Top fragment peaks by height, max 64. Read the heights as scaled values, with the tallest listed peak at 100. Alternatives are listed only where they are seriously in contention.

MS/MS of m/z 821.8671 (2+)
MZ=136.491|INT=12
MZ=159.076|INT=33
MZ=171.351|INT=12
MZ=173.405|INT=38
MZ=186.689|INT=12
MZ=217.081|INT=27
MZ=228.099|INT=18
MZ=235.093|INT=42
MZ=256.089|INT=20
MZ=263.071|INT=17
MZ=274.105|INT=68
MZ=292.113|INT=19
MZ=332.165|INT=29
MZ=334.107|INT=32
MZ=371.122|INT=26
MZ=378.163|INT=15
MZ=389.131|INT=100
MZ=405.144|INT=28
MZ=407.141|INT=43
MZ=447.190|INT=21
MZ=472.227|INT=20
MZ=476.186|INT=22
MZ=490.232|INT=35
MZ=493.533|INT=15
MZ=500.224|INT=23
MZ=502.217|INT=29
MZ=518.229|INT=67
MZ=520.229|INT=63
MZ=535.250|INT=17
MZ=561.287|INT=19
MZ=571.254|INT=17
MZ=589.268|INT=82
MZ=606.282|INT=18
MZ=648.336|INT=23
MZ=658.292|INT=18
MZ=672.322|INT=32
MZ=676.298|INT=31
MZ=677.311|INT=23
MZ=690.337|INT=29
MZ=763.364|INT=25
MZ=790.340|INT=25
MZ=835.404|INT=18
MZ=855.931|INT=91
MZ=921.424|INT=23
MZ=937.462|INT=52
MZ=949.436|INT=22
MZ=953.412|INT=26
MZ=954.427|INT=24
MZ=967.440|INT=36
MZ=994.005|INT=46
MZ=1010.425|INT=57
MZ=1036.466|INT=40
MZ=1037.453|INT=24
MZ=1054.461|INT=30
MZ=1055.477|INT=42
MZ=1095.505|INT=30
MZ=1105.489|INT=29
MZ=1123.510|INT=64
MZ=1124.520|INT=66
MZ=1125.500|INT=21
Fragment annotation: 235.093 is y(2)+ +TD, 292.113 is y(3)+ +G, 407.141 is y(4)+ +D, 520.229 is y(5)+ +I, 690.337 is y(7)+ +GL, 967.440 is y(10)+ +GGY, 1054.461 is y(11)+ +S, 1125.500 is y(12)+ +A, 332.165 is b(3)+ +AIM[Oxidation], 447.190 is b(4)+ +D, 518.229 is b(5)+ +A, 589.268 is b(6)+ +A, 676.298 is b(7)+ +S, 790.340 is b(9)+ +GG, 953.412 is b(10)+ +Y, 1010.425 is b(11)+ +G, 1123.510 is b(12)+ +L, 217.081 is y(2)-H2O+, 274.105 is y(3)-H2O+, 389.131 is y(4)-H2O+, 502.217 is y(5)-H2O+, 672.322 is y(7)-H2O+, 949.436 is y(10)-H2O+, 1036.466 is y(11)-H2O+, 500.224 is b(5)-H2O+, 571.254 is b(6)-H2O+, 658.292 is b(7)-H2O+, 1105.489 is b(12)-H2O+, 490.232 is a(5)+, 159.076 is internal-AS, 263.071 is internal-M[Oxidation]D, 334.107 is internal-M[Oxidation]DA, 405.144 is internal-M[Oxidation]DAA, 1124.520 is b(12)+ isotope
Proposed sequence: AIM[Oxidation]DAASGGYGLIDGTD (99%)
Modified residues: oxidation on M3
Elemental formula: C68H107N17O28S
Calculated mass: 1641.7192 Da
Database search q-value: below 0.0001
Source protein: Heme-binding protein A (hbpA, A0A0D8FTQ9)
Location: 310-326
Organism: Ferrimicrobium acidiphilum
Stretches of unproven order: A1-M3, T16-D17

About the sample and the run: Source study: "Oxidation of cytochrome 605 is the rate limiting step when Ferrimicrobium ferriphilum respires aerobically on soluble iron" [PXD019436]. The sample analysed here came from Ferrimicrobium acidiphilum DSM 19497. Sample details: strain: DSM 19497; material: cells. For digestion, trypsin was used. The fragmentation method was HCD, and the measurements were made on Orbitrap Fusion.